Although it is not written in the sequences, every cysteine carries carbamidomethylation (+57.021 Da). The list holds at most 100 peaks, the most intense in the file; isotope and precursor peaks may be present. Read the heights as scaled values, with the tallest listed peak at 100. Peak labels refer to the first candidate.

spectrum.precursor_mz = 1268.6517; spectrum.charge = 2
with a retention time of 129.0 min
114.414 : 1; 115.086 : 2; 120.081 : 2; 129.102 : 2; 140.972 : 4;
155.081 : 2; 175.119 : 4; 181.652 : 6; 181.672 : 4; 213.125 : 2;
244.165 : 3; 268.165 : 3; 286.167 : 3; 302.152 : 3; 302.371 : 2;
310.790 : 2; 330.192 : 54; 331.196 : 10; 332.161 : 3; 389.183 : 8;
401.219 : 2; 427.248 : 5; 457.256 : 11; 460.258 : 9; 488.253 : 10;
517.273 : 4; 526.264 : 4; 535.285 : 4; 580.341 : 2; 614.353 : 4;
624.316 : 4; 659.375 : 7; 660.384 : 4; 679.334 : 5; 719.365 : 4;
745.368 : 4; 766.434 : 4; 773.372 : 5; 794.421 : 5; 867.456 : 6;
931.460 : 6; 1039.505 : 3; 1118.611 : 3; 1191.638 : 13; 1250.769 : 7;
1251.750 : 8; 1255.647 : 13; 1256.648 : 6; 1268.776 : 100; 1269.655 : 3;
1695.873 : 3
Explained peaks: y(2)+ +PK = 244.165; y(6)+ = 719.365; y(8)+ +PD = 931.460; y(12)+ = 1255.647; b(3)+ +SPF = 332.161; b(4)+ +G = 389.183; b(5)+ +V = 488.253; b(8)+ +PGM = 773.372; y(1)-H2O+ = 129.102; y(8)-CH4SO+ = 867.456; y(12)-CH4SO+ = 1191.638; b(7)-H2O+ = 624.316; a(5)+ = 460.258; a(8)+ = 745.368; internal PGL = 268.165; internal PFG = 302.152; internal PFGV = 401.219; imm(F) = 120.081; y(12)+ iso1 = 1256.648
Candidate peptides:
#1 SPFGVPGMPGLAGLPGGLPDLSQM(ox)PK (prob. 90%)
Chemical formula: C114H182N28O33S2
Calculated monoisotopic mass: 2535.2866 Da
Precursor mass error: +0.9 ppm
Cleavages seen: 8 of 25
Protein match: Signal recognition particle protein (ffh, P9WGD7)
Protein positions: 477-502
Protein's organism: Mycobacterium tuberculosis
Order not shown by the fragments: S1-F3, P6-M8, P9-L14, P15-L18, P19-D20, L21-M24, P25-K26

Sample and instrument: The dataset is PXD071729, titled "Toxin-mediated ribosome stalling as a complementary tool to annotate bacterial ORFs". Biological source: Mycobacterium tuberculosis H37Rv. Protein digestion was performed with trypsin. What were the spectra measured on? Orbitrap Eclipse.